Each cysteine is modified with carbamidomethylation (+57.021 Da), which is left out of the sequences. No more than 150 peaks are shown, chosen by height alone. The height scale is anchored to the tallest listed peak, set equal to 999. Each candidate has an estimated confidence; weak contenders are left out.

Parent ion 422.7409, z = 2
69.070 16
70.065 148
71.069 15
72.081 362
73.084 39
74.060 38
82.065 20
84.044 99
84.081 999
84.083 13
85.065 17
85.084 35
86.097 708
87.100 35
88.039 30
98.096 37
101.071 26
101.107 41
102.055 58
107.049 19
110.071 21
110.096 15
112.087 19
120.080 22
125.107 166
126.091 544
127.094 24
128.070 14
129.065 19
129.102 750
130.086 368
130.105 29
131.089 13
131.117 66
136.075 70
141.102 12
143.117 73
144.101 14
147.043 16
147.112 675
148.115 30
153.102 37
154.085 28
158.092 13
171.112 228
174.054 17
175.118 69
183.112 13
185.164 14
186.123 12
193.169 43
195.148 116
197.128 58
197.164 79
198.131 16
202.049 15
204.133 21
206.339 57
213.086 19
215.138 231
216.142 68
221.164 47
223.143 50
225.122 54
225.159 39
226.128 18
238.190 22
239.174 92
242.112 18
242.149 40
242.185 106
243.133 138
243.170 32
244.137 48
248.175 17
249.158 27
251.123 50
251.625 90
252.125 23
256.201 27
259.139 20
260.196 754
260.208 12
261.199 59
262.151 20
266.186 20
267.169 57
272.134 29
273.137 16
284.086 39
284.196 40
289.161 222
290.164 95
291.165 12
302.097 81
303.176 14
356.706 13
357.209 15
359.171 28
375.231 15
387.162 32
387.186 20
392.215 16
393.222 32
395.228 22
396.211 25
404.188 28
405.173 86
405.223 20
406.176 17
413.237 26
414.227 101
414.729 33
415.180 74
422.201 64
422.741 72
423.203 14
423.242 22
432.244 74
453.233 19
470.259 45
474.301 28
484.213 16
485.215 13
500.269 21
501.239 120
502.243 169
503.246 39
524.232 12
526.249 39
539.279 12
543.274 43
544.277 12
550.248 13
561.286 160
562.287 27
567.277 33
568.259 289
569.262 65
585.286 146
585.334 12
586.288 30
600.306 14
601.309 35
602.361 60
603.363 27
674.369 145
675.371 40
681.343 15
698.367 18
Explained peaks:
| m/z | ion |
|---|---|
| 147.112 | y_1 +K |
| 260.196 | y_2 +L |
| 432.244 | y_4 +GD |
| 561.286 | y_5 +E |
| 674.369 | y_6 +L |
| 171.112 | b_1 +[Acetyl]-K |
| 284.196 | b_2 +L |
| 413.237 | b_3 +E |
| 470.259 | b_4 +G |
| 585.286 | b_5 +D |
| 698.367 | b_6 +L |
| 129.102 | y_1-H2O |
| 130.086 | y_1-NH3 |
| 242.185 | y_2-H2O |
| 243.170 | y_2-NH3 |
| 357.209 | y_3-H2O |
| 543.274 | y_5-H2O |
| 266.186 | b_2-H2O |
| 267.169 | b_2-NH3 |
| 395.228 | b_3-H2O |
| 396.211 | b_3-NH3 |
| 453.233 | b_4-NH3 |
| 567.277 | b_5-H2O |
| 568.259 | b_5-NH3 |
| 681.343 | b_6-NH3 |
| 143.117 | a_1 |
| 256.201 | a_2 |
| 414.227 | parent-NH3 2+ |
| 422.741 | parent 2+ |
| 284.086 | internal EGD-H2O |
| 302.097 | internal EGD |
| 415.180 | internal LEGD |
| 84.044 | Imm-E-H2O |
| 84.081 | Imm-K-NH3 |
| 86.097 | Imm-L/I |
| 88.039 | Imm-D |
| 101.107 | Imm-K |
| 102.055 | Imm-E |
| 85.084 | Imm-K-NH3 M+1 |
| 87.100 | Imm-L/I M+1 |
| 130.105 | y_1-H2O M+1 |
| 131.089 | y_1-NH3 M+1 |
| 148.115 | y_1 M+1 |
| 261.199 | y_2 M+1 |
| 414.729 | parent-NH3 2+ M+1 |
| 423.242 | parent 2+ M+1 |
| 544.277 | y_5-H2O M+1 |
| 562.287 | y_5 M+1 |
| 569.262 | b_5-NH3 M+1 |
| 586.288 | b_5 M+1 |
| 675.371 | y_6 M+1 |
Peptide: [Acetyl]-KLEGDLK - very likely, 90%
Modified residues: acetylation on the N-terminus; Elemental formula: C37H65N9O13; Precursor mass error: -3.5 ppm; Explained intensity: 58%; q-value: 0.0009; Measured neutral mass: 843.467 Da

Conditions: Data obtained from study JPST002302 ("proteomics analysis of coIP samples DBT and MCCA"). Taxon: Mus musculus. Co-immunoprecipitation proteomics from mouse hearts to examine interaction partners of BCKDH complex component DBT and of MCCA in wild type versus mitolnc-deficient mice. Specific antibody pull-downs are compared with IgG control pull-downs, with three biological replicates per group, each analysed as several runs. Sample conditions: genotype: wild type; treatment: anti-DBT antibody pull-down. Peptides were generated by digestion with trypsin. The fragmentation method was HCD, and the measurements were made on Q Exactive.